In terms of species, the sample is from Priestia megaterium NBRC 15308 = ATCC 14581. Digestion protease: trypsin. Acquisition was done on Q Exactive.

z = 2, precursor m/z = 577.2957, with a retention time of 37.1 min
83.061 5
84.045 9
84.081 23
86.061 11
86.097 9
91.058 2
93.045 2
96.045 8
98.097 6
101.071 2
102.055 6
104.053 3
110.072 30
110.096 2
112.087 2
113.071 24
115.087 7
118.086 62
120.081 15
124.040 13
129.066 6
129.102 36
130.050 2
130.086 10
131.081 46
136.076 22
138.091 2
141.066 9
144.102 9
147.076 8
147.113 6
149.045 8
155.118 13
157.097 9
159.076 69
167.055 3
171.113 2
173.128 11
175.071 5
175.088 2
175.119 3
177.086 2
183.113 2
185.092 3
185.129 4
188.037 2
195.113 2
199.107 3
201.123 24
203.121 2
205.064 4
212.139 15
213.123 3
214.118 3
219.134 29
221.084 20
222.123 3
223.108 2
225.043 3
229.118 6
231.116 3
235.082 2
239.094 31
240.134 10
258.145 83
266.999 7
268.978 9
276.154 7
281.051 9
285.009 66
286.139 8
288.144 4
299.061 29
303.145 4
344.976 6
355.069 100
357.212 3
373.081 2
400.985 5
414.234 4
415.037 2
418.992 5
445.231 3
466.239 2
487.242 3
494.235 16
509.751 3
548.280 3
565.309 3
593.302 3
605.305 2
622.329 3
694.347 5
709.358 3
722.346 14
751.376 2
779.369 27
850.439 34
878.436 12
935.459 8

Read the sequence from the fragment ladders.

At charge 2+, a precursor m/z of 577.2957 gives a neutral mass of 1152.577 Da.

Beginning at water plus a proton (19.018), read the y ions from the C-terminus:
y1 118.086: +99.068 = V
y2 219.134: +101.048 = T
y3 276.154: +57.020 = G
Last y -> MH+ (whole peptide): 877.43 = an unassigned stretch

The b-ion series, read from the N-terminus, with a start of 1.007 (one proton):
b2 175.071: +174.064 = a gap that may be A + C, or S + S (this step gives no order)
b4 494.235: +319.164 = a gap that may be R + Y (this step gives no order)
b5 593.302: +99.067 = V
b6 722.346: +129.044 = E
b7 779.369: +57.023 = G
b8 878.436: +99.067 = V
b9 935.459: +57.023 = G
Mass difference, last b ion to MH+ minus H2O: 200.11 = a gap that may be L/I + S, or T + V (this step gives no order)

The steps fix (174.064 Da)(319.164 Da)VEGVGTV, where a mass stands for residues that they leave open.

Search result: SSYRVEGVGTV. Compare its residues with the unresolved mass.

Gap 174.064 -> SS (174.064)
Gap 319.164 -> YR (319.164)
The whole peptide comes to 1152.578 Da, against 1152.577 measured.

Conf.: 0.99
Ion assignments: y1 118.09 | y2 219.13 | y3 276.15 | b2 175.07 | b4 494.24 | b5 593.30 | b6 722.35 | b7 779.37 | b8 878.44 | b9 935.46 | y2-H2O 201.12 | y3-H2O 258.15 | y4-H2O 357.21 | y5-H2O 414.23 | b10-H2O++ 509.75 | a2 147.08 | a4 466.24 | a5 565.31 | a6 694.35 | a7 751.38 | a8 850.44 | internal-GVG 214.12 | internal-VEG 286.14 | internal-YRVE 548.28 | immonium E-H2O 84.05 | immonium E 102.06 | immonium R-NH3 112.09 | immonium Y 136.08